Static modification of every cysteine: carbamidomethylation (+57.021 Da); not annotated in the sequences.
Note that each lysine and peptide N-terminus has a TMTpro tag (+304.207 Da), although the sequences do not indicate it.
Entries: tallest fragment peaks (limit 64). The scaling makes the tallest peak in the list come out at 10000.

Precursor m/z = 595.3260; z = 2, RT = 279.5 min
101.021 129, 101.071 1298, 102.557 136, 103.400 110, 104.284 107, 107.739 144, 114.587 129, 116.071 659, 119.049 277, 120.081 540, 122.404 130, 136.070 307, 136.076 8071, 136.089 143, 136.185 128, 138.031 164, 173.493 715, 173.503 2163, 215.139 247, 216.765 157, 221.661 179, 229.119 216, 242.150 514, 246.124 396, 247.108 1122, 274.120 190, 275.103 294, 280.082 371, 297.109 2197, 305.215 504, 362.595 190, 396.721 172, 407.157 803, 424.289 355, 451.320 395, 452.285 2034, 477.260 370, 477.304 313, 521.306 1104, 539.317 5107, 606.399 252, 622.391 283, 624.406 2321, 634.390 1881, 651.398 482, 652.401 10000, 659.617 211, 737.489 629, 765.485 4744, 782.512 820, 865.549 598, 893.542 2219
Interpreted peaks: 297.109 = y2 +YD, 452.285 = b1 +F, 539.317 = b2 +S, 652.401 = b3 +L, 765.485 = b4 +L, 893.542 = b5 +Q, 407.157 = y3-H2O, 521.306 = b2-H2O, 634.390 = b3-H2O, 424.289 = a1, 624.406 = a3, 737.489 = a4, 865.549 = a5, 242.150 = int(LQ), 101.071 = imm Q, 120.081 = imm F, 136.076 = imm Y, 305.215 = cleaved tag
Candidates:
* FSLLQYD	95%
Mods: only the fixed ones; Chemical formula: C50[13C]7H85N9[15N]2O16; Theoretical neutral mass: 1188.6351 Da; Precursor mass error: +1.9 ppm; Matched intensity: 79%; Bonds covered: 5 of 6; Taxon: Mus musculus; Peptide ends: one end was not made by the enzyme; Order not fixed by the main ion series: Y6-D7

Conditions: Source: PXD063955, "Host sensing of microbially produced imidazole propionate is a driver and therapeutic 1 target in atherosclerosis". The sample was prepared from Mus musculus. Proteins were proteolysed with trypsin. Recorded with HCD fragmentation (instrument: Orbitrap Fusion).